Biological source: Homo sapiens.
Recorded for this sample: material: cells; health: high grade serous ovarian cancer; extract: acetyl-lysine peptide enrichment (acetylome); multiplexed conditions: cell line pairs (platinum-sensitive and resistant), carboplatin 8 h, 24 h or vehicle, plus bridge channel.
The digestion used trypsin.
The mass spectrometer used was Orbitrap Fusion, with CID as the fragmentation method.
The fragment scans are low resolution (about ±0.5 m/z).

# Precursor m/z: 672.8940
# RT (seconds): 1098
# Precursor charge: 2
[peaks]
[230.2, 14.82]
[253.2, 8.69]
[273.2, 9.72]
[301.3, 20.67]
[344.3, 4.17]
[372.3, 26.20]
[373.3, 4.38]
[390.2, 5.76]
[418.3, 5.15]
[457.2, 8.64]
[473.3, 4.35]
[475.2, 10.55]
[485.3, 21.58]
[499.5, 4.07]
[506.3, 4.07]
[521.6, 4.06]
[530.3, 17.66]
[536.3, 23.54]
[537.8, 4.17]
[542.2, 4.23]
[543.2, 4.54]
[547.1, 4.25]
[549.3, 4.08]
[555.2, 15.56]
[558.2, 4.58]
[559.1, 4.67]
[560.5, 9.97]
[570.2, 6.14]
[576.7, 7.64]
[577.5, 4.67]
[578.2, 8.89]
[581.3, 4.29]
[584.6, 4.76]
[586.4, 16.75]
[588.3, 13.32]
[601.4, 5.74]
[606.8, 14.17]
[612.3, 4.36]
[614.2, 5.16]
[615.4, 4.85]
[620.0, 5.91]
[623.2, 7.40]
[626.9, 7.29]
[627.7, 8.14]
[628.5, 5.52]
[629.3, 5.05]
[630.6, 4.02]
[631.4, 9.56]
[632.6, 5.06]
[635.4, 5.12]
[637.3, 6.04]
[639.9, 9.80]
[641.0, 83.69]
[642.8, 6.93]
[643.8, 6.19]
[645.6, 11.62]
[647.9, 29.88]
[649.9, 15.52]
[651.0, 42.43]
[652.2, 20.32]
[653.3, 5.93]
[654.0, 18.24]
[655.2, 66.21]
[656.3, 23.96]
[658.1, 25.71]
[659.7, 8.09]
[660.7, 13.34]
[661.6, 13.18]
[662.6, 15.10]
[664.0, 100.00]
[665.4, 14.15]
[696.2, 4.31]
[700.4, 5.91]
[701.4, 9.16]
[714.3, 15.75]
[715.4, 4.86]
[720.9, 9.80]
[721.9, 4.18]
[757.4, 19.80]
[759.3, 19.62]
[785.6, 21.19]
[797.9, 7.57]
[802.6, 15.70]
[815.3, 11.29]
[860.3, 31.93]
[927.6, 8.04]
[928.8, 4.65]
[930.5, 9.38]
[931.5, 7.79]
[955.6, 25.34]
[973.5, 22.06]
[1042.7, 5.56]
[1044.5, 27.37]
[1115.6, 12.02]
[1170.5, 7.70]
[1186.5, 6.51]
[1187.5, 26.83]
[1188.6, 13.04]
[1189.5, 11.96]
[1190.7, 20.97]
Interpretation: (tmt)-AALTQAK(ac)SQR
Conf.: 99%
Modified residues: a TMT 6/10/11-plex tag on the N-terminus and acetylation on K7 | Mass error: +0.8 ppm | Matched intensity: 31% | Backbone bonds with an ion: 8 of 9 | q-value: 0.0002 | Organism: Homo sapiens | Measured neutral mass: 1343.773 Da | Residues whose order the peaks leave open: Q9-R10
Peak assignments: [(664.0, "prec-H2O++"), (860.3, "y7"), (1044.5, "y9"), (372.3, "b2"), (955.6, "b7"), (973.5, "y8"), (485.3, "b3"), (785.6, "b6"), (301.3, "b1"), (759.3, "y6"), (586.4, "b4"), (714.3, "b5"), (560.5, "y4"), (273.2, "a1"), (631.4, "y5"), (390.2, "y3"), (1042.7, "b8"), (614.2, "y5-NH3"), (632.6, "y5 iso1"), (715.4, "b5 iso1"), (543.2, "y4-NH3"), (373.3, "b2 iso1"), (344.3, "a2")]